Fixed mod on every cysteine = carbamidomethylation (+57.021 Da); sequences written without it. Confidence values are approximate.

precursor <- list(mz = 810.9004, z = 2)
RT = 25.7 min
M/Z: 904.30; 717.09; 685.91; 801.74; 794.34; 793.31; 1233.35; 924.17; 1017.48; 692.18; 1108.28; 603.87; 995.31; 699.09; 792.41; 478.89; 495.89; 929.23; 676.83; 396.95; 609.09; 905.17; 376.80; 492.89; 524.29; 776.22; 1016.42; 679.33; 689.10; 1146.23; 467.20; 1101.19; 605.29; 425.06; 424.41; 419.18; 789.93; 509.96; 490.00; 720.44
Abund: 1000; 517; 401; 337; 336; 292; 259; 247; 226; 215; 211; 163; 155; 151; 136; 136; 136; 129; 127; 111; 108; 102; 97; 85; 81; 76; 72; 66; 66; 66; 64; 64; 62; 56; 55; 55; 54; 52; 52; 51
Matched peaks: b4-NH3 396.95; y3 419.18; y7-H2O(2+) 425.06; b5-NH3 495.89; b6-NH3 609.09; b7-H2O 679.33; parent-H2O(2+) 801.74; y8 924.17; y9 995.31; b11 1101.19; y10 1108.28
Best match: QVDAVIAGM(+15.99)SITDER
Estimated probability: 0.99
PTMs: oxidation on M9
Molecular formula: C66H113N19O26S
Theoretical neutral mass: 1619.7825 Da
Error: +2.3 ppm
Explained intensity: 23%
Bond coverage: 5 of 14
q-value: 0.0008
Protein: Amino acid ABC transporter substrate-binding protein (PAAT family) /amino acid ABC transporter membrane protein (PAAT family) (C8U37_12315, A0A2T5IBW2)
Species: Trichococcus patagoniensis
Precursor neutral mass: 1619.786 Da

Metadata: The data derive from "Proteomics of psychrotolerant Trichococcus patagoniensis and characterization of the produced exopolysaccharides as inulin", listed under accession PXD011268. Sample species: Trichococcus patagoniensis. Sample details: strain: DSM 18806T; material: cells; treatment: growth at 0 °C; extract: French press lysate, in-gel tryptic digest; fraction: gel slice b. Protease used: trypsin. Instrument: LTQ Orbitrap (fragmentation by CID). Low-resolution MS/MS; allow 0.5 m/z on fragment masses.